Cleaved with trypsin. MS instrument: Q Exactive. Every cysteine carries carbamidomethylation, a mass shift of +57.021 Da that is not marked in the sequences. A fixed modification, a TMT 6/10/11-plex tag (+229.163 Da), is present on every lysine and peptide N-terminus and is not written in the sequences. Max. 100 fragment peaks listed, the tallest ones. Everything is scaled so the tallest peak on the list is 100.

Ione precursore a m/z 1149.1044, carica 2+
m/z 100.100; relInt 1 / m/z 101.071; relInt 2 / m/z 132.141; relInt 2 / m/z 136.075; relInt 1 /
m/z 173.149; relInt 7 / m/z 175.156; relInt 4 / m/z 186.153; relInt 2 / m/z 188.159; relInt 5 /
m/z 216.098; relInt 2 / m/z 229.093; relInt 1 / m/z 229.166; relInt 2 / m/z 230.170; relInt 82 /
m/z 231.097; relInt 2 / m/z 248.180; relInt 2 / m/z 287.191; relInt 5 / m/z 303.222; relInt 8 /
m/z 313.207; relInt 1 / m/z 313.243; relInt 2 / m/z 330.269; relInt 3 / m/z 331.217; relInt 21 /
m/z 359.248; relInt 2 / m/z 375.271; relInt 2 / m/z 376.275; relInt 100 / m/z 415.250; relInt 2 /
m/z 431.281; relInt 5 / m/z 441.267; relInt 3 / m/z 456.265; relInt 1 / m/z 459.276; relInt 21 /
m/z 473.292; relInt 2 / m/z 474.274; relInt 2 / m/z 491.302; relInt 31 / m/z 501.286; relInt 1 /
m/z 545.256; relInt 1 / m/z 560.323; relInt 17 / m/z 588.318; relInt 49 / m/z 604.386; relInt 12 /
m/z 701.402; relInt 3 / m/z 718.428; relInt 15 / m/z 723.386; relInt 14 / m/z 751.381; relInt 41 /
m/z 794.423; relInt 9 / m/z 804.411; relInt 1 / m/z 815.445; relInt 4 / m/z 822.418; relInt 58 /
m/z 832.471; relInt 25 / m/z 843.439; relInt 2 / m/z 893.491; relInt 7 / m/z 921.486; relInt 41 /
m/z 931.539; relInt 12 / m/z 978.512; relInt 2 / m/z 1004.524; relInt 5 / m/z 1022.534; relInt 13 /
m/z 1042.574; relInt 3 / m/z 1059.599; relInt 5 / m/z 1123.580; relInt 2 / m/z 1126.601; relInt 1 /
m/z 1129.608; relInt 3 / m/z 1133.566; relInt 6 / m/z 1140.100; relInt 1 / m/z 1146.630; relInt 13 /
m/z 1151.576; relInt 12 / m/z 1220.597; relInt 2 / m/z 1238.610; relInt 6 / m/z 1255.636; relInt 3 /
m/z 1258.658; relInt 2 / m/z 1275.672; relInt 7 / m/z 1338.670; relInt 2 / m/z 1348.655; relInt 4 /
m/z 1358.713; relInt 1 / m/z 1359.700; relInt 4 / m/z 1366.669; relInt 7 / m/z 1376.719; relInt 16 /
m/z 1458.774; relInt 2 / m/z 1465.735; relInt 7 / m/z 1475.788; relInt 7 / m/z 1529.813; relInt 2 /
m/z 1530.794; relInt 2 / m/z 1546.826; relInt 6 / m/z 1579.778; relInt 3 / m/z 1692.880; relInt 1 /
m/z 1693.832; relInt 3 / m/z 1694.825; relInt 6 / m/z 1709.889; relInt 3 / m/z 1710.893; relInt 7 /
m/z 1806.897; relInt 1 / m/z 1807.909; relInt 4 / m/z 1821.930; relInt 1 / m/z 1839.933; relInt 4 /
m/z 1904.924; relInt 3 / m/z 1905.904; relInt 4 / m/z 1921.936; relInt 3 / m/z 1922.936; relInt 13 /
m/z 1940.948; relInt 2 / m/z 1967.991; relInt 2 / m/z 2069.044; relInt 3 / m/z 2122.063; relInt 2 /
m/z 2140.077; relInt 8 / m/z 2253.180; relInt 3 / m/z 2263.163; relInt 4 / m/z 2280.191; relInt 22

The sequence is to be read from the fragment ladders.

The precursor, m/z 1149.1044 with charge state 2+, has neutral mass 2296.194 Da.

In the y series, reading runs from the C-terminus and begins at water plus a proton (19.018):
y1 376.275: +357.257 = K(+229.16)
y2 491.302: +115.027 = D
y3 604.386: +113.084 = L/I
y4 718.428: +114.042 = N
y5 832.471: +114.043 = N
y6 931.539: +99.068 = V
y7 1059.599: +128.060 = Q
y8 1146.630: +87.031 = S
y9 1275.672: +129.042 = E
y10 1376.719: +101.047 = T
y11 1475.788: +99.069 = V
y12 1546.826: +71.038 = A
y13 1709.889: +163.063 = Y
Interval from the last y ion to the full peptide (MH+): 587.31 = a gap of unknown composition

Take a proton (1.007) as the start and read the b series from the N-terminus:
b1 331.217: +330.210 = T with the terminal +229.16
b2 459.276: +128.059 = Q
b3 588.318: +129.042 = E
b4 751.381: +163.063 = Y
b5 822.418: +71.037 = A
b6 921.486: +99.068 = V
b7 1022.534: +101.048 = T
b8 1151.576: +129.042 = E
b9 1238.610: +87.034 = S
b10 1366.669: +128.059 = Q
b11 1465.735: +99.066 = V
b12 1579.778: +114.043 = N
b13 1693.832: +114.054 = N
b14 1806.897: +113.065 = L/I
b15 1921.936: +115.039 = D
Final b -> MH+ less water: 357.25 = K(+229.16)

The spectrum is assigned to TQEYAVTESQVNNIDK, calculated mass 2296.195 Da. The mass differences alone cannot distinguish L from I.

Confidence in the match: 0.99
Peak annotations: [(101.07, "Imm-Q"), (136.08, "Imm-Y"), (216.10, "internal SQ"), (229.09, "internal NN"), (230.17, "whole tag"), (231.10, "internal TE"), (303.22, "a1"), (331.22, "b1"), (359.25, "y1-NH3"), (376.28, "y1"), (431.28, "a2"), (441.27, "b2-H2O"), (459.28, "b2"), (473.29, "y2-H2O"), (474.27, "y2-NH3"), (491.30, "y2"), (560.32, "a3"), (588.32, "b3"), (604.39, "y3"), (701.40, "y4-NH3"), (718.43, "y4"), (723.39, "a4"), (751.38, "b4"), (794.42, "a5"), (804.41, "b5-H2O"), (815.45, "y5-NH3"), (822.42, "b5"), (832.47, "y5"), (893.49, "a6"), (921.49, "b6"), (931.54, "y6"), (1004.52, "b7-H2O"), (1022.53, "b7"), (1042.57, "y7-NH3"), (1059.60, "y7"), (1123.58, "a8"), (1129.61, "y8-NH3"), (1133.57, "b8-H2O"), (1140.10, "precursor-H2O^2+"), (1146.63, "y8"), (1151.58, "b8"), (1220.60, "b9-H2O"), (1238.61, "b9"), (1275.67, "y9"), (1338.67, "a10"), (1348.66, "b10-H2O"), (1358.71, "y10-H2O"), (1359.70, "y10-NH3"), (1366.67, "b10"), (1376.72, "y10"), (1458.77, "y11-NH3"), (1465.74, "b11"), (1475.79, "y11"), (1546.83, "y12"), (1579.78, "b12"), (1693.83, "b13"), (1709.89, "y13"), (1806.90, "b14"), (1921.94, "b15")]